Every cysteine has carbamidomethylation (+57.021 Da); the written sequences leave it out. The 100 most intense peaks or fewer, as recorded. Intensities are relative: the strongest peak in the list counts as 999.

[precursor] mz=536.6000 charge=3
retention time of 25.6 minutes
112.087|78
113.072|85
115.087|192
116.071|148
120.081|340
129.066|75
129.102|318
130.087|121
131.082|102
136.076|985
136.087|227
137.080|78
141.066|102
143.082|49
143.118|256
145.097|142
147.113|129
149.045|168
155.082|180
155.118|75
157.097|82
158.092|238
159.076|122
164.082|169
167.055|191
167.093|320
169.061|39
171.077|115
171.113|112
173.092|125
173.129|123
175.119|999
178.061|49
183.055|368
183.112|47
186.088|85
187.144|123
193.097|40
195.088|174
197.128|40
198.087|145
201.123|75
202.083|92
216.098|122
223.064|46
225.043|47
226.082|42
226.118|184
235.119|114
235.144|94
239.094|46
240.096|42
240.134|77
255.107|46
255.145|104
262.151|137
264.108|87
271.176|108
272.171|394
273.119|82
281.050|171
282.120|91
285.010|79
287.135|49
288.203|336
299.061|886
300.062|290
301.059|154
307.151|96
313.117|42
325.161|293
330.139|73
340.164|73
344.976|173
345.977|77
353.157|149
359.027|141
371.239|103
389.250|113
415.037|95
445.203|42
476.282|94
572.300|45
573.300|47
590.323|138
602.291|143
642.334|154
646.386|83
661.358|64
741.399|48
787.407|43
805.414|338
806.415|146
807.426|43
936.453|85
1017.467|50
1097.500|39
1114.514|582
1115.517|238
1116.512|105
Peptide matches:
1. ATANSQVMGSANSTLR (prob. 99%)
Formula: C63H110N22O25S; Calculated mass: 1606.7733 Da; Matched intensity: 27%; Bond coverage: 10 of 15; Stretches of unproven order: A1-T2, A3-S5, Q6-V7, G9-S10
Explained peaks: immonium R-NH3 at 112.087, a2 at 145.097, b2-H2O at 155.082, y1-NH3 at 158.092, b2 at 173.092, y1 at 175.119, int. GSA-H2O at 198.087, int. GSA at 216.098, b3-H2O at 226.118, int. ANS-H2O at 255.107, y2-NH3 at 271.176, int. ANS at 273.119, int. TAN at 287.135, y2 at 288.203, int. NSQ at 330.139, b4-H2O at 340.164, y3-H2O at 371.239, y3 at 389.250, b5 at 445.203, y4 at 476.282, y5-NH3 at 573.300, y5 at 590.323, y6 at 661.358, y8-H2O at 787.407, y8 at 805.414, y8 isotope at 806.415, y9 at 936.453

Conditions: The sample material stems from Homo sapiens. Sample details: material: urinary exosomes. Enzyme: trypsin. The data were collected using HCD fragmentation.